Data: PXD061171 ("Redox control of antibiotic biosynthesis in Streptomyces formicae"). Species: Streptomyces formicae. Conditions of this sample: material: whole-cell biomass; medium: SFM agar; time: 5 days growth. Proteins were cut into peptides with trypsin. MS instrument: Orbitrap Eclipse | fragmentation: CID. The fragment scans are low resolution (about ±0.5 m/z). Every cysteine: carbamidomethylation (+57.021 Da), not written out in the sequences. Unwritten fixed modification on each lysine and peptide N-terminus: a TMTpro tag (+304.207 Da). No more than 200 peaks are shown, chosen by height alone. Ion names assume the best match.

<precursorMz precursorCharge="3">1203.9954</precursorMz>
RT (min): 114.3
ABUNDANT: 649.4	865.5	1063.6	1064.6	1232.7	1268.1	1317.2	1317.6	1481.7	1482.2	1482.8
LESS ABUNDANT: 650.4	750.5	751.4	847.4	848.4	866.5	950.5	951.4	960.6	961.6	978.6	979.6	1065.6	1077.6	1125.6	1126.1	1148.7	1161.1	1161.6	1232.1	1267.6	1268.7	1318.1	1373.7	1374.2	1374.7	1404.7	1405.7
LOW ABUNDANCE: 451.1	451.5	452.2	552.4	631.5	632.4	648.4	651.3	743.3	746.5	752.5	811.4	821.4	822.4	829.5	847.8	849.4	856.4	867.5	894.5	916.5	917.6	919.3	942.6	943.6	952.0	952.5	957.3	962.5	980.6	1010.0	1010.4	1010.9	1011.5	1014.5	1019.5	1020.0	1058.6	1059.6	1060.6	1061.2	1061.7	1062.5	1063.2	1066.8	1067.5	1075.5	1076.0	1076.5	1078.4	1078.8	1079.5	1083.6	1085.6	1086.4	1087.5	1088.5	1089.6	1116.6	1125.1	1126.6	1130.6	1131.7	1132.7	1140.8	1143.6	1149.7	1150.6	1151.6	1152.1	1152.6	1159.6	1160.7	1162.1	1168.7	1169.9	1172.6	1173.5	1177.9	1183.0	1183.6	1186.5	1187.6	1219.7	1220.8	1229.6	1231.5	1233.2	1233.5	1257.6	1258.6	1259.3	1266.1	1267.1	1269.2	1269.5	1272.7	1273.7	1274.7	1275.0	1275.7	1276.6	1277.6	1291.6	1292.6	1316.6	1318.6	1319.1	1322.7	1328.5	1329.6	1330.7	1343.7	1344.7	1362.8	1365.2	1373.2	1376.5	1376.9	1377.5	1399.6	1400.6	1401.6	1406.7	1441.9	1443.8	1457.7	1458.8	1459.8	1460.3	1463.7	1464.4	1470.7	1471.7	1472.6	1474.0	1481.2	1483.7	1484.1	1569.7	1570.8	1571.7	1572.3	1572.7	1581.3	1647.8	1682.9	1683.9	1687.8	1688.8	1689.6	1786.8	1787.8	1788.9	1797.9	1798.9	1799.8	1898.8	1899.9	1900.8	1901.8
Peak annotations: 649.4 (y3) | 865.5 (y5) | 978.6 (y6) | 1077.6 (y7) | 1148.7 (y8) | 1219.7 (y9) | 950.5 (b7) | 1063.6 (b8) | 1275.7 (b10) | 1404.7 (b11) | 1125.6 (b19^2) | 1232.1 (b22^2) | 1267.6 (b23^2) | 1317.2 (b24^2) | 1373.7 (b25^2) | 1481.7 (b27^2) | 847.4 (y5-H2O) | 960.6 (y6-H2O) | 1059.6 (y7-H2O) | 1060.6 (y7-NH3) | 1257.6 (b10-H2O) | 1570.8 (b13-H2O) | 750.5 (y4 or b5) | 650.4 (y3+i) | 866.5 (y5+i) | 979.6 (y6+i) | 1078.4 (y7+i) | 1149.7 (y8+i) | 1220.8 (y9+i) | 1276.6 (b10+i) | 1405.7 (b11+i) | 1571.7 (b13-H2O+i)
Matches:
1. SLSSAAELPDEPSVVSYLVAAAAVLDTPTK: probable
Error: -1.2 ppm; Bonds covered: 11 of 29; Protein: Uncharacterized protein, similar to the N-terminal domain of Lon protease (KY5_2035, A0A291Q6E1); Position in protein: 170-199; Order taken from the database: S1-E7, P9-D10, P12-V19, D26-T27, P28-K30